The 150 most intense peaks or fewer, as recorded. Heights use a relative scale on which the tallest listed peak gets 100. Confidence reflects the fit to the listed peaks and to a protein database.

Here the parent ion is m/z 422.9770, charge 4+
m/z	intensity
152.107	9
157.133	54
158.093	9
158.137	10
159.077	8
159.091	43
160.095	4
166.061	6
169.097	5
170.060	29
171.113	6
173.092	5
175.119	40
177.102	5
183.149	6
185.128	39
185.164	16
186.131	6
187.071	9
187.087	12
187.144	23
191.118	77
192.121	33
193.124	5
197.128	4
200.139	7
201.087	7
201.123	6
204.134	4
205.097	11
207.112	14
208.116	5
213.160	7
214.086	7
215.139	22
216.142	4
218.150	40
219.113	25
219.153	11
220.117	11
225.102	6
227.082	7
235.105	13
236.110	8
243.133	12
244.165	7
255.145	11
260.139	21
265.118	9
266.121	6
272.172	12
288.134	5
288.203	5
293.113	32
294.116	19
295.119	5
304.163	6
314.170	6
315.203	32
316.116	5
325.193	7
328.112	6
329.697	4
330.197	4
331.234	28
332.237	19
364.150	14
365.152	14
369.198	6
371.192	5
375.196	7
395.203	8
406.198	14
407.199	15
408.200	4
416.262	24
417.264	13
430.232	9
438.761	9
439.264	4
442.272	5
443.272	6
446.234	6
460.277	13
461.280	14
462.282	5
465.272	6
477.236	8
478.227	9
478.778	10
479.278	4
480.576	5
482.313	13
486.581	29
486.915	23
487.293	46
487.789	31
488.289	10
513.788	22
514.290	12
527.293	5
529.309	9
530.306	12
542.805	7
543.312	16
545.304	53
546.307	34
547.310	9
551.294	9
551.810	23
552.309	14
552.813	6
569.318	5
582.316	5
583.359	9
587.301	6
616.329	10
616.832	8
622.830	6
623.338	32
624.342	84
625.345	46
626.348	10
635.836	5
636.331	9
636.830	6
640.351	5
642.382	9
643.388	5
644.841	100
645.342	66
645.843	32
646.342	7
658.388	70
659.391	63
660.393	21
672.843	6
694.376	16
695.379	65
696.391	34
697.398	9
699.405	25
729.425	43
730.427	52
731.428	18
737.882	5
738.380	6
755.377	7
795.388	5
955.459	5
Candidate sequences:
1) LTWGEEPHRTPLPR 0.99
Elemental formula: C76H117N23O21; Source protein: Periplasmic glucan biosynthesis protein MdoG (mdoG, Q5LPF9); Protein positions: 391-404; Order not shown by the fragments: L1-T2, H8-R9, P11-L12
Interpreted peaks: 175.119 y1, 272.172 y2, 482.313 y4, 583.359 y5, 438.761 y7^2+, 487.293 y8^2+, 325.193 y8^3+, 551.810 y9^2+, 616.329 y10^2+, 644.841 y11^2+, 430.232 y11^3+, 737.882 y12^2+, 215.139 b2, 158.093 y1-NH3, 255.145 y2-NH3, 478.778 y8-NH3^2+, 542.805 y9-H2O^2+, 635.836 y11-H2O^2+, 636.331 y11-NH3^2+, 197.128 b2-H2O, 187.144 a2, 316.116 internal-GEE, 159.091 W immonium, 160.095 W immonium isotope, 216.142 b2 isotope, 439.264 y7^2+ isotope, 479.278 y8-NH3^2+ isotope, 552.309 y9^2+ isotope, 552.813 y9^2+ 2nd isotope, 616.832 y10^2+ isotope, 636.830 y11-NH3^2+ isotope, 645.342 y11^2+ isotope, 645.843 y11^2+ 2nd isotope, 646.342 y11^2+ 3rd isotope, 738.380 y12^2+ isotope
Probably mixed in: FGVIDPAK, charge 2, m/z 423.74; its peaks: 205.097 b2, 218.150 y2, 304.163 b3, 315.203 y3, 543.312 y5, 642.382 y6, 699.405 y7

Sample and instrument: Species listed for the study: Alteromonas macleodii and Ruegeria pomeroyi DSS-3. Experimental condition: strain: DSS-3; material: cells; medium: glucose + acetate. Proteins were subjected to digestion with trypsin. Run on Orbitrap Fusion.